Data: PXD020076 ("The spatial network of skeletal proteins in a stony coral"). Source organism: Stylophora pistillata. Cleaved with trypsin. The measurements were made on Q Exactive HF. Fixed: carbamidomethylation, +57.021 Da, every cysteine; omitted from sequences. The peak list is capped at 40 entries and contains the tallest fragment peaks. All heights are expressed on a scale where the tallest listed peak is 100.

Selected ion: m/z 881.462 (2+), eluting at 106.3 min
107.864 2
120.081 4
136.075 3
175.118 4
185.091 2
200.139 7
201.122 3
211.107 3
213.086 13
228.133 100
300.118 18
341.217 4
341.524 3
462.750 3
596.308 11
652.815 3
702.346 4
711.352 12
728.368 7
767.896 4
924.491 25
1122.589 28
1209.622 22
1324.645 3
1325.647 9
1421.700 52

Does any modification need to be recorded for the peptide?
No reportable modification.

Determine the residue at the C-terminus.
Arginine, symbol R.

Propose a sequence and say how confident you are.
- INIPDSPTPVYSFVGR (confidence 0.99)

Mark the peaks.
175.12 → y1
728.37 → y6
924.49 → y8
462.75 → y8++
1122.59 → y10
1209.62 → y11
1324.65 → y12
1421.70 → y13
711.35 → y13++
767.90 → y14++
228.13 → b2
341.22 → b3
596.31 → y11-H2O++
702.35 → y13-H2O++
211.11 → b2-NH3
200.14 → a2
185.09 → int SP
213.09 → int PD
300.12 → int PDS
120.08 → immonium F
136.08 → immonium Y

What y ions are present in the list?
y1, y6, y8, y10, y11, y12, y13 and y14.

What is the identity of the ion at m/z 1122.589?
mz=1122.589; ion=y10; description=the last 10 residues (PTPVYSFVGR), charge 1+

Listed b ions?
b2 and b3.

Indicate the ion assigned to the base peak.
Peak at m/z 228.133, assigned b2: the first 2 residues (IN), charge 1+.